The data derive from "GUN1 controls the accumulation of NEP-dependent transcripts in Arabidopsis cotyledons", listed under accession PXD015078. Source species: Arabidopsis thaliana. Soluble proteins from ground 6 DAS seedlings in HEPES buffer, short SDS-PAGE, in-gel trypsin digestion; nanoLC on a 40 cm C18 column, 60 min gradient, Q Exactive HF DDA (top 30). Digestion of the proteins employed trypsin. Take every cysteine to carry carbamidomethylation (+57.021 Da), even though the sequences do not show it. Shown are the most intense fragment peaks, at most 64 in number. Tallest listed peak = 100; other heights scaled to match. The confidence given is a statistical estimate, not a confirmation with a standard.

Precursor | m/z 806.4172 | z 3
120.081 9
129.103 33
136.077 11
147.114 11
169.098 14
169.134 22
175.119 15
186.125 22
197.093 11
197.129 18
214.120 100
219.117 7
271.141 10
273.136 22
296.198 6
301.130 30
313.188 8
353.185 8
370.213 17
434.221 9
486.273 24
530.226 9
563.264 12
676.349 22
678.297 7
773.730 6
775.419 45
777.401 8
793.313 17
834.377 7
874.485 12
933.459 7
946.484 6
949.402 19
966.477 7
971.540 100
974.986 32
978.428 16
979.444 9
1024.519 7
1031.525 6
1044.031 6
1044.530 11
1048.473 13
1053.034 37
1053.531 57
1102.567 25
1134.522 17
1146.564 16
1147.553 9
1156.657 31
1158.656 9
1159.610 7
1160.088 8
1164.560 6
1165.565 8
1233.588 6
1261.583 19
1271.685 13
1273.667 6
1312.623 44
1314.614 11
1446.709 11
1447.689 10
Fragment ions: 136.08 Imm-Y, 169.13 int PV-CO, 175.12 y1, 186.13 a2, 197.09 b2-NH3, 197.13 int PV, 214.12 b2, 271.14 int NVG, 296.20 int PVV, 313.19 b3, 353.19 b4-NH3, 370.21 b4, 434.22 y3, 486.27 y8^2, 563.26 y4, 676.35 y5, 775.42 y6, 874.49 y7, 946.48 y16^2, 966.48 y17-NH3^2, 971.54 y8, 974.99 y17^2, 1024.52 y18^2, 1031.53 b10, 1044.03 y19-H2O^2, 1044.53 y19-NH3^2, 1053.03 y19^2, 1053.53 y19^2 isotope, 1102.57 y20^2, 1146.56 b11, 1156.66 y10, 1233.59 a12, 1261.58 b12, 1271.69 y11, 1446.71 b14
Top candidate: VNVGVGAYRDDN[Deamidated]GKPVVLECVR
Chance of being right: 0.99
Modifications: deamidation on N12
Formula: C103H169N31O34S
Calculated mass: 2416.2169 Da
Intensity explained: 67%
Backbone bonds with an ion: 15 of 21
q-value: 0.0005
Order taken from the database: V1-N2, A7-D10, G13-K14, C20-V21